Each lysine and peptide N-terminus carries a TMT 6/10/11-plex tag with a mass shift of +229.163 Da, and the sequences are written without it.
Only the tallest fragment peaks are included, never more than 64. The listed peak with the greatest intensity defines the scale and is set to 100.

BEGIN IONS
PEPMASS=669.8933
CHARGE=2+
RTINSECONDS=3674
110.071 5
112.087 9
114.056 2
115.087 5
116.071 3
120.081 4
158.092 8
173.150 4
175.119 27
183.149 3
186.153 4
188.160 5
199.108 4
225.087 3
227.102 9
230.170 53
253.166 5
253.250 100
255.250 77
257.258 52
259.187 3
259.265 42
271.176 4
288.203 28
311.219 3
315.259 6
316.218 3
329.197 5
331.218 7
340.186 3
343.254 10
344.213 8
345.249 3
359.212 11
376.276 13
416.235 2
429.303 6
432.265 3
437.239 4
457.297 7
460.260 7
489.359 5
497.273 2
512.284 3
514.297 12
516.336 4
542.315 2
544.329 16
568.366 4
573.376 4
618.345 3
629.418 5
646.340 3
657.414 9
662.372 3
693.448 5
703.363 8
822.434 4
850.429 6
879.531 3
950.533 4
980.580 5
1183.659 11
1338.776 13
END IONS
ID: ETWGFLK (0.90)
Calculated mass: 1337.7749 Da
Protein: Protein transport protein Sec31B (KIW84_075147, A0A9D4ZXQ5)
Position in protein: 436-442
Stretches of unproven order: none
Fragment matches: 120.081 -> imm F, 230.170 -> cleaved tag, 331.218 -> a(1), 359.212 -> b(1), 376.276 -> y(1), 432.265 -> a(2), 460.260 -> b(2), 489.359 -> y(2), 618.345 -> a(3), 646.340 -> b(3), 693.448 -> y(4), 703.363 -> b(4), 822.434 -> a(5), 850.429 -> b(5), 879.531 -> y(5), 980.580 -> y(6), 1338.776 -> precursor

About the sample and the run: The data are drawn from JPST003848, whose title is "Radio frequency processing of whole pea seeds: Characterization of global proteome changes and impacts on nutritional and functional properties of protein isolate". organism=Lathyrus oleraceus subsp. oleraceus. Protein digestion was performed with trypsin. Instrument = Q Exactive.